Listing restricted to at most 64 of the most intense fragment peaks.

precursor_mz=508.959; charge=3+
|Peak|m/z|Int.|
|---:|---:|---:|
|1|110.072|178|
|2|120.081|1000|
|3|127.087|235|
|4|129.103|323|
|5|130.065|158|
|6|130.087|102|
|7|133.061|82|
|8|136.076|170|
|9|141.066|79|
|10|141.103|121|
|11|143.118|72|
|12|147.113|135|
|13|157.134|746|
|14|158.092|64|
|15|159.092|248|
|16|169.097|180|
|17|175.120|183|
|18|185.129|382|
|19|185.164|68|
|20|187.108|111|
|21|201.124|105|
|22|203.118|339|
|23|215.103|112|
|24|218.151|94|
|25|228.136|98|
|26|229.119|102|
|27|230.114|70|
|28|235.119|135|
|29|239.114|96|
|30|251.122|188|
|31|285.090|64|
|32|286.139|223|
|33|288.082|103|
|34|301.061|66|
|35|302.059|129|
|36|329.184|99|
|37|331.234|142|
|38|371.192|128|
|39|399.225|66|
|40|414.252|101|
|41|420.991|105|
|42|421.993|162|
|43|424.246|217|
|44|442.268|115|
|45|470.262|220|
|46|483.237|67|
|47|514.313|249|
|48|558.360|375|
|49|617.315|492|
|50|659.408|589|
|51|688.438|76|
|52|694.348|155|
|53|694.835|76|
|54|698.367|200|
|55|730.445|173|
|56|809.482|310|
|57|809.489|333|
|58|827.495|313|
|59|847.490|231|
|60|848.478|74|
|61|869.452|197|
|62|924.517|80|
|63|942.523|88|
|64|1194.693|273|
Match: ALADVIDPATGAVLAK (99%)
Elemental formula: C68H117N17O22
Theoretical neutral mass: 1523.8559 Da
From protein: Formate dehydrogenase-N subunit alpha (TUM16652_00350, A0ABD0BJC7)
Taxon: Enterobacter cloacae
Precursor neutral mass: 1523.855 Da
Order not shown by the fragments: A1-L2, A3-D4, G11-V13
Matched peaks: y1-H2O 129.103 | y1-NH3 130.087 | y1 147.113 | a2 157.134 | b2 185.129 | y2-NH3 201.124 | y2 218.151 | int GAV 228.136 | int ATG 230.114 | int ADV 286.139 | int TGAV 329.184 | y3 331.234 | b4 371.192 | int LADV 399.225 | y9++ 414.252 | a5 442.268 | b5 470.262 | y6 558.360 | y7 659.408 | b7 698.367 | y8 730.445 | y9-H2O 809.489 | y9 827.495 | y10-H2O 924.517 | y10 942.523

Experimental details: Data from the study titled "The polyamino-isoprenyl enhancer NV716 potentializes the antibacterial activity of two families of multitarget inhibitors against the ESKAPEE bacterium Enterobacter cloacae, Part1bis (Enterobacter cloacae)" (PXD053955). The sample was taken from Enterobacter cloacae. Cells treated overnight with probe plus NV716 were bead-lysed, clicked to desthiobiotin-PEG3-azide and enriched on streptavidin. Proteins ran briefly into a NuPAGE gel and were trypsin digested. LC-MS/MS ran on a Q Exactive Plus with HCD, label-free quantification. Sample conditions: strain: ATCC 23355; material: cell lysate; extract: streptavidin enrichment of click-labelled proteins. Enzyme: trypsin. MS used: Q Exactive Plus. Multiply charged fragments may be listed at their singly charged m/z, since the data were charge-deconvoluted.